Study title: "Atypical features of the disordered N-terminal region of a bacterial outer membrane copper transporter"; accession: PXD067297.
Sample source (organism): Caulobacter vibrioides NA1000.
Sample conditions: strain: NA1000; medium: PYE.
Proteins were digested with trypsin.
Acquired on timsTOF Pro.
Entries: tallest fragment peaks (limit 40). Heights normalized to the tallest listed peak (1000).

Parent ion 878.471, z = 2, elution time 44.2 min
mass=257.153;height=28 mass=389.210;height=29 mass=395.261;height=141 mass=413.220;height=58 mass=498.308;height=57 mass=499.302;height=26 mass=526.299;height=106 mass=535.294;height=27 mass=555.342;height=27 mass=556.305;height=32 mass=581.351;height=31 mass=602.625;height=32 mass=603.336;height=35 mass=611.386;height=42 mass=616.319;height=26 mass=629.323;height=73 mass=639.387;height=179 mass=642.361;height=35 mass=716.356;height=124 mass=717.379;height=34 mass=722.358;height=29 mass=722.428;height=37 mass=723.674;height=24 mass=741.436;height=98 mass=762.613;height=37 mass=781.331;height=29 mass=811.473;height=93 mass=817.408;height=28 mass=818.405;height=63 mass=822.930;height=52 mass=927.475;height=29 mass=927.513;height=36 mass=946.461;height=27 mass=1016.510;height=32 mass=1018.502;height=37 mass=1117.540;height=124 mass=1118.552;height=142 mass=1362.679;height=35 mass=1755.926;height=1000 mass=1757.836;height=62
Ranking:
1) IPALMLTAQTSPEDIR (0.99)
Backbone bonds with an ion: 8 of 15
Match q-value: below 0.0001
Protein's organism: Caulobacter vibrioides
Precursor neutral mass: 1754.927 Da
Annotated peaks:
mass=257.153;height=28 [n/a] mass=389.210;height=29 [n/a] mass=395.261;height=141 [b4] mass=413.220;height=58 [internal-PALM] mass=498.308;height=57 [a5] mass=499.302;height=26 [n/a] mass=526.299;height=106 [b5] mass=535.294;height=27 [n/a] mass=555.342;height=27 [n/a] mass=556.305;height=32 [n/a] mass=581.351;height=31 [n/a] mass=602.625;height=32 [n/a] mass=603.336;height=35 [n/a] mass=611.386;height=42 [n/a] mass=616.319;height=26 [n/a] mass=629.323;height=73 [y5] mass=639.387;height=179 [b6] mass=642.361;height=35 [n/a] mass=716.356;height=124 [y6] mass=717.379;height=34 [n/a] mass=722.358;height=29 [n/a] mass=722.428;height=37 [b7-H2O] mass=723.674;height=24 [n/a] mass=741.436;height=98 [n/a] mass=762.613;height=37 [n/a] mass=781.331;height=29 [n/a] mass=811.473;height=93 [b8] mass=817.408;height=28 [y7] mass=818.405;height=63 [n/a] mass=822.930;height=52 [n/a] mass=927.475;height=29 [n/a] mass=927.513;height=36 [n/a] mass=946.461;height=27 [n/a] mass=1016.510;height=32 [y9] mass=1018.502;height=37 [n/a] mass=1117.540;height=124 [y10] mass=1118.552;height=142 [y10 iso1] mass=1362.679;height=35 [n/a] mass=1755.926;height=1000 [precursor] mass=1757.836;height=62 [n/a]